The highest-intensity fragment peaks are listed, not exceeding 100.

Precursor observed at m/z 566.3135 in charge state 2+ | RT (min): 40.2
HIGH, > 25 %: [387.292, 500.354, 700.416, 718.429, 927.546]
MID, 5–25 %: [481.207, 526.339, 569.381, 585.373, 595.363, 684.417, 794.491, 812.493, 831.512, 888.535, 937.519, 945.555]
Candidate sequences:
- ADGGLW(diox)LLVR, probability 90%
Modifications: dioxidation on W6
Molecular formula: C51H82N14O15
Precursor error: +3.6 ppm
Cleavages seen: 5 of 9
Precursor neutral mass: 1130.612 Da
Order not shown by the fragments: A1-D2, L7-R10
Assignments: y4 (500.354) | y5 (718.429) | y8 (945.555) | y6 (831.512) | y7 (888.535)

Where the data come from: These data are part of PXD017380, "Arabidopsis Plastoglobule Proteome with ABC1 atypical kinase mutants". The sample comes from Arabidopsis thaliana. The digestion used trypsin. Note that the instrument was Q Exactive.